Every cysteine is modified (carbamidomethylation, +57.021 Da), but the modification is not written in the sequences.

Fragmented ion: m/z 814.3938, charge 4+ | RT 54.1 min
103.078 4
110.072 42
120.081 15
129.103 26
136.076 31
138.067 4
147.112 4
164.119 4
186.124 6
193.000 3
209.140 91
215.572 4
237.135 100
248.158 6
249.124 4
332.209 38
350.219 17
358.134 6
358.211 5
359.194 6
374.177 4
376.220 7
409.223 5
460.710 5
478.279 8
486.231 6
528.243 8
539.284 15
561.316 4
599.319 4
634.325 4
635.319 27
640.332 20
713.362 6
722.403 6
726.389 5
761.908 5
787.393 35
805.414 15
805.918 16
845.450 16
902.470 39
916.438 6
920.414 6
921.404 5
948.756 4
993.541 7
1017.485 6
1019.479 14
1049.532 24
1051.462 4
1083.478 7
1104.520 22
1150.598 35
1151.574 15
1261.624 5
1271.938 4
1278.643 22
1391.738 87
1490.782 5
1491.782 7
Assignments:
mz,ion
147.112,y1 +K
248.158,y2 +T
376.220,y3 +Q
539.284,y4 +Y
640.332,y5 +T
787.393,y6 +F
916.438,y7 +E
1017.485,y8 +T
1104.520,y9 +S
634.325,b6
920.414,b9 +GND
460.710,b9++
1083.478,b10 +Y
1019.479,b18++
358.211,y3-H2O
359.194,y3-NH3
129.103,a2
358.134,QND internal
486.231,KQND internal
120.081,imm. F
136.076,imm. Y
Candidate peptides:
- VGKDSFGNDYIENLKQNDISTEFTYQTK, 0.90
Mods: none
Chemical formula: C143H216N36O51
Calculated monoisotopic mass: 3253.5415 Da
Precursor mass error: +1.4 ppm
Intensity explained: 26%
Bond coverage: 13 of 27
Protein: Ribokinase (RBKS, Q9H477)
Location: 75-102
Species: Homo sapiens
Order taken from the database: V1-F6, G7-D9, I11-D18
Probable co-eluting peptide: HVLQTFGPIPEFSR, 2+, precursor 814.43. Ions: b2 237.135, b3 350.219, y3 409.223, b4 478.279, y5 635.319, b6 726.389, y7 845.450, y8 902.470, y11 1278.643, y12 1391.738

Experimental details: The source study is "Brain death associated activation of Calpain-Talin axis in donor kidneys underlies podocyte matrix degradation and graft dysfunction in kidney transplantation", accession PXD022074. The sample was prepared from Homo sapiens. Sample details: run type: fraction series; material: kidney cortex biopsy, pooled; fraction: gel slice 17. Peptides were generated by digestion with trypsin. The experiment used Q Exactive HF as its mass spectrometer.